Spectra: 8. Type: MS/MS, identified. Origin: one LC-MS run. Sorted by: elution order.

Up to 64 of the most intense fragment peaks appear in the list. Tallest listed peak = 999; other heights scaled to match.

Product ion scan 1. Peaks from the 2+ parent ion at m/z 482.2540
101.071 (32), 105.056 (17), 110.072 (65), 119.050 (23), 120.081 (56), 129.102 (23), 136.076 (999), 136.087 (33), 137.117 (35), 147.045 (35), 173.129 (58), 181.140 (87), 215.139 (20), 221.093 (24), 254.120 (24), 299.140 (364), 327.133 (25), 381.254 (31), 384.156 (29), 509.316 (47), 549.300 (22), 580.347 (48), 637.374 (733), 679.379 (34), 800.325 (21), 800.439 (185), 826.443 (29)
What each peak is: 101.071 Imm-Q, 136.076 Imm-Y, 181.140 y1, 221.093 YG internal, 299.140 a2, 327.133 b2, 381.254 y3, 384.156 b3, 509.316 y4, 580.347 y5, 637.374 y6, 800.439 y7
Top candidate: YYGAQTVR(+6) (0.99)
Error: +1.8 ppm; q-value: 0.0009; Protein's organism: Homo sapiens

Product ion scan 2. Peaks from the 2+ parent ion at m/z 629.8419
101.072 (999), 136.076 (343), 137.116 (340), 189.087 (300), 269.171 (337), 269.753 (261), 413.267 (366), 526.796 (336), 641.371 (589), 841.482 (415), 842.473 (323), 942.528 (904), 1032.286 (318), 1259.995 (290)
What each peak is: 101.072 Imm-Q, 137.116 y1-H2O, 189.087 b2, 269.171 y2, 526.796 y10-H2O++, 641.371 y6, 841.482 y8, 942.528 y9
Top candidate: TSQTSLTASINK(+8) (0.90)
Error: +2.9 ppm; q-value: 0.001; Protein's organism: Homo sapiens

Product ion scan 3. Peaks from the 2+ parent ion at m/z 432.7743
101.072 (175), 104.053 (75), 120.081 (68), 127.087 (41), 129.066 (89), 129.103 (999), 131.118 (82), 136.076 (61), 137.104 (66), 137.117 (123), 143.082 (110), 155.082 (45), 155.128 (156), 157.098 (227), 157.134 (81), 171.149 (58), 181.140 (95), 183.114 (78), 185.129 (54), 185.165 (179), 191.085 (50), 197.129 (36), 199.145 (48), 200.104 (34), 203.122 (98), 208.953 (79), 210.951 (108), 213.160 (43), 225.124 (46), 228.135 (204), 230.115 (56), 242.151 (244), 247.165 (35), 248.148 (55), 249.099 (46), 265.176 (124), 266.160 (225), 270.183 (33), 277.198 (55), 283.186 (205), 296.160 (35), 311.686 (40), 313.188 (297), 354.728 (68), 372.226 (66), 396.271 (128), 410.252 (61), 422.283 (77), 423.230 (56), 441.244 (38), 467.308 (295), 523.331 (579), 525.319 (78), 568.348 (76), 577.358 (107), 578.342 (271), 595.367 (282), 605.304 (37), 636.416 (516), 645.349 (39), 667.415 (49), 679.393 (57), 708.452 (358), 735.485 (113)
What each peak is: 101.072 Imm-Q, 129.103 a2, 137.117 y1-H2O, 155.128 y1, 157.098 b2, 265.176 y2-H2O, 266.160 y2-NH3, 270.183 b3, 283.186 y2, 313.188 IQA internal, 354.728 y6++, 396.271 y3, 441.244 QAIQ internal, 467.308 y4, 578.342 y5-NH3, 595.367 y5, 708.452 y6
Top candidate: GVIQAIQK(+8) (0.99)
Error: +2.4 ppm; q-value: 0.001; Protein's organism: Homo sapiens

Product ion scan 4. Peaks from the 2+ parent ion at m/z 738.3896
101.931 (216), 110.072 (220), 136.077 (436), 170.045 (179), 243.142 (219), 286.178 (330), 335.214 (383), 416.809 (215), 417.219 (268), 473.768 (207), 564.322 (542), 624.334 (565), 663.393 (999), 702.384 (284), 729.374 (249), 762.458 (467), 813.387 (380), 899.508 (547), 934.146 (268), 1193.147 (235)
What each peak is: 110.072 Imm-H, 136.077 Imm-Y, 335.214 y3, 564.322 y6, 624.334 y12++, 663.393 y7, 729.374 parent-H2O++, 762.458 y8, 813.387 b7, 899.508 y9
Top candidate: LDYGQHVVAGTPGR(+6) (0.90)
Error: +1.5 ppm; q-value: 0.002; Protein's organism: Homo sapiens

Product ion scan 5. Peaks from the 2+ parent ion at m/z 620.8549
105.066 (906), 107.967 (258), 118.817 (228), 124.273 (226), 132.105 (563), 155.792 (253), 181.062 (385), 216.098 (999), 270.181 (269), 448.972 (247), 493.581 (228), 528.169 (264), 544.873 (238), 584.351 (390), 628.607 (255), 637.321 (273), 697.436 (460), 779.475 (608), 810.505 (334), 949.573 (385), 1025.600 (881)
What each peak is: 216.098 b2, 584.351 y5, 697.436 y6, 810.505 y7, 1025.600 y9
Top candidate: SQSQLLNTLTK(+8) (0.85) / something else (0.15)
Error: +3.1 ppm; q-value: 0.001; Protein's organism: Homo sapiens

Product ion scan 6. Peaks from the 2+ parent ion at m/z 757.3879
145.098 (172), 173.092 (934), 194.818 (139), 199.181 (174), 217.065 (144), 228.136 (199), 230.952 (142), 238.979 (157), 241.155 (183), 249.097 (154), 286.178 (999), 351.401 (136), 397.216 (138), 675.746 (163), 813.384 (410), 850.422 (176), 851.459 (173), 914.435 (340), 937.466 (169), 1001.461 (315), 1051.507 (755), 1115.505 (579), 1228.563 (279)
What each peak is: 145.098 a2, 173.092 b2, 228.136 IN internal, 286.178 b3, 813.384 y7, 914.435 y8, 937.466 y9-CH4SO, 1001.461 y9, 1051.507 y10-CH4SO, 1115.505 y10
Top candidate: TALINSTGEEVAM(ox)R(+6) (0.90)
Error: +4.2 ppm; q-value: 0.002; Protein's organism: Homo sapiens

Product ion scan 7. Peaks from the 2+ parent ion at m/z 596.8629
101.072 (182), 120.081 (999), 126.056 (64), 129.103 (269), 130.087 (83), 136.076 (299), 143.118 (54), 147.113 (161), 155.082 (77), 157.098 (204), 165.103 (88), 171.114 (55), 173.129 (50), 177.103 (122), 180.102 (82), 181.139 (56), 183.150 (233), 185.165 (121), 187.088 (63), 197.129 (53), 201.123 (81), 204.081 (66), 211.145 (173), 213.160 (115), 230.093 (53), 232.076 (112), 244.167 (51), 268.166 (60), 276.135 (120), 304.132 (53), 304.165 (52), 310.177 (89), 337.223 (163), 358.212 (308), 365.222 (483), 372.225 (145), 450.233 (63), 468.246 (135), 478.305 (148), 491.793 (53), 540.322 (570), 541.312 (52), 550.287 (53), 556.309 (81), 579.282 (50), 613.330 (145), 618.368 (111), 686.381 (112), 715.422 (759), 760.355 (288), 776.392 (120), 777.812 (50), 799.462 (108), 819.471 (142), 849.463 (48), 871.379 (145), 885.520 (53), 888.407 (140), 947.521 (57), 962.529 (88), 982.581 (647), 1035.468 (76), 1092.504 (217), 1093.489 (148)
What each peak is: 181.139 y1, 183.150 a2, 211.145 b2, 268.166 PGI internal, 337.223 a4, 358.212 y7++, 365.222 b4, 478.305 b5, 491.793 y10++, 540.322 y11++, 618.368 y6, 715.422 y7, 885.520 y9, 982.581 y10
Top candidate: IPPGIPPGVPSR(+6) (0.99)
Error: +3.5 ppm; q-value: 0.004; Protein's organism: Homo sapiens

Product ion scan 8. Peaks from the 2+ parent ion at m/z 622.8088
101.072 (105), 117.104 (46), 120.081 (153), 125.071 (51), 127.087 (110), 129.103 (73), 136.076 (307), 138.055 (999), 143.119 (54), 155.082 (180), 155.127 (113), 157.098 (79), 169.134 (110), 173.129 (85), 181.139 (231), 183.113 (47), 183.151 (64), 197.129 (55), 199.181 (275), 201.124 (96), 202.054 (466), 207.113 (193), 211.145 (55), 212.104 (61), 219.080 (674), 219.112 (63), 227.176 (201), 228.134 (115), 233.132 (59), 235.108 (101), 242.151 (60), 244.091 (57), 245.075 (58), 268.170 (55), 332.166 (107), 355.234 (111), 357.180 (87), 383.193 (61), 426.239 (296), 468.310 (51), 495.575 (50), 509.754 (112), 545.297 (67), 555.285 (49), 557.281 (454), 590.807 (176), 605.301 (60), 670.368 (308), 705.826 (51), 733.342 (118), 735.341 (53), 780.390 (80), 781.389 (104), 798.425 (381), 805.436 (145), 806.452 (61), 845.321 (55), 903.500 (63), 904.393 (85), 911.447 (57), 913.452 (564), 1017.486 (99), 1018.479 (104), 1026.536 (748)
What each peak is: 101.072 Imm-Q, 155.082 b2-CH4SO, 181.139 y1, 219.080 b2, 268.170 y2, 332.166 b3, 357.180 LDQ internal, 383.193 b4-CH4SO, 426.239 y4, 557.281 y5, 590.807 parent-CH4SO++, 670.368 y6, 798.425 y7, 913.452 y8, 1026.536 y9
Top candidate: AM(ox)LDQLMGTSR(+6) (0.99)
Error: +2.7 ppm; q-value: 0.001; Protein's organism: Homo sapiens

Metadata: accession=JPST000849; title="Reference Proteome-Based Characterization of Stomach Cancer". Sample source (organism): Homo sapiens. Conditions of this sample: strain: MKN-74; material: cells; health: stomach cancer; fraction: fraction 7. The enzyme used for digestion was trypsin. For these measurements the instrument was Q Exactive and fragmentation was done by HCD.